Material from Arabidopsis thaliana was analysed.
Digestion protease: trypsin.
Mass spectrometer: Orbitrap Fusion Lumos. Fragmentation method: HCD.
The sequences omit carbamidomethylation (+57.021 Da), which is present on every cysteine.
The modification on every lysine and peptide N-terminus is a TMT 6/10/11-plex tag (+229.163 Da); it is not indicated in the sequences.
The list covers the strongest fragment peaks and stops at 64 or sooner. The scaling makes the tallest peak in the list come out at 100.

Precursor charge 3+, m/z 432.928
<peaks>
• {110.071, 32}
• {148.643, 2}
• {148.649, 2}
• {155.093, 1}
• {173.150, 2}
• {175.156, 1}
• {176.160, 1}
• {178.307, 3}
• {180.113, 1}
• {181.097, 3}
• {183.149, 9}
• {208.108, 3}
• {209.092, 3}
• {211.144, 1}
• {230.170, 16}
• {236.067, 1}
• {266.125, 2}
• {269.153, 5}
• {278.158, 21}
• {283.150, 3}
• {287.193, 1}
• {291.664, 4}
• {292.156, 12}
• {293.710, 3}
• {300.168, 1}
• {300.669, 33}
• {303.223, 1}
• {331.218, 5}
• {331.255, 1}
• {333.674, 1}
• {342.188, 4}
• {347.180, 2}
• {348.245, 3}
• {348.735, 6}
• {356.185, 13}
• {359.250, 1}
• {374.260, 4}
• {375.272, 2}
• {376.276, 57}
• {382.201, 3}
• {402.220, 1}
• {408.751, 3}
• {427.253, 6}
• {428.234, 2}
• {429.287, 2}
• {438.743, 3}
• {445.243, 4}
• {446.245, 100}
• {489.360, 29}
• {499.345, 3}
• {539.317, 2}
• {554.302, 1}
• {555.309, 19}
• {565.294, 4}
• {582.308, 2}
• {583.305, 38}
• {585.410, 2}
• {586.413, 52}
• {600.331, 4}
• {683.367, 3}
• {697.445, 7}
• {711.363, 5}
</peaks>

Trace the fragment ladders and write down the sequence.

Precursor record: m/z 432.928 | charge 3+ | neutral mass 1295.762 Da.

y series, read from the C-terminus, starting from water plus a proton (19.018):
y1 376.276: +357.258 = K(+229.16)
y2 489.360: +113.084 = L/I
y3 586.413: +97.053 = P
Final y -> MH+: 710.36 = a gap, left open

b series read N-terminus first; origin at a proton (1.007):
b1 331.218: +330.211 = T with the terminal +229.16
b2 446.245: +115.027 = D
b3 583.305: +137.060 = H
b4 711.363: +128.058 = Q
Subtract the last b ion from the whole peptide (MH+, less water): 567.40 = a gap, left open

Spectrum assigned to TDHQPIK (calc. 1295.760 Da). The ladders do not distinguish L from I.

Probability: 0.99
Marked peaks:
* 376.276 = y1
* 489.360 = y2
* 586.413 = y3
* 293.710 = y3^2+
* 331.218 = b1
* 446.245 = b2
* 583.305 = b3
* 292.156 = b3^2+
* 711.363 = b4
* 356.185 = b4^2+
* 359.250 = y1-NH3
* 697.445 = y4-NH3
* 428.234 = b2-H2O
* 565.294 = b3-H2O
* 283.150 = b3-H2O^2+
* 347.180 = b4-H2O^2+
* 303.223 = a1
* 555.309 = a3
* 683.367 = a4
* 427.253 = precursor-NH3^3+
* 183.149 = int. PI-CO
* 211.144 = int. PI
* 266.125 = int. HQ
* 110.071 = immonium H
* 230.170 = intact tag